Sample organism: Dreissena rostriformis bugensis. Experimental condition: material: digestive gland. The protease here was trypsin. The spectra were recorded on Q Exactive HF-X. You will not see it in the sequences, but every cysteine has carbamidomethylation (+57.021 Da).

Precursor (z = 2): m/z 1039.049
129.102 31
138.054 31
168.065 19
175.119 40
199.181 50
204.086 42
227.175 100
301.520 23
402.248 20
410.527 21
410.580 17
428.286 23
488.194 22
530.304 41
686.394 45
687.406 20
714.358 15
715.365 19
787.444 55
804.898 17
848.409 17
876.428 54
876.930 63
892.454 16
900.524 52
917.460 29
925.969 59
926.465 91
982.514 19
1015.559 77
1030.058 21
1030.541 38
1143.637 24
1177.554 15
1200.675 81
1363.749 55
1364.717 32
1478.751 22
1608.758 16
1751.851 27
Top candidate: LLVGSEDYGKDLTGVQNLR
How sure: near certain, 99%
Formula: C90H149N25O31 | Theoretical neutral mass: 2076.0851 Da | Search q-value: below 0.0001 | Neutral mass: 2076.083 Da | Stretches of unproven order: G4-E6, G14-V15, N17-L18
Peak labels: b2 227.175, y17++ 13C 926.465, y11 1200.675, y9 1015.559, y16++ 13C 876.930, y17++ 925.969, y7 787.444, y12 1363.749, y16++ 876.428, y8 900.524, a2 199.181, y6 686.394, y4 530.304, y1 175.119, parent-NH3++ 1030.541, y17-NH3++ 917.460, y16 1751.851, y10 1143.637, y13 1478.751, parent-H2O++ 1030.058, y3 402.248, y18++ 982.514, b7 714.358, b11 1177.554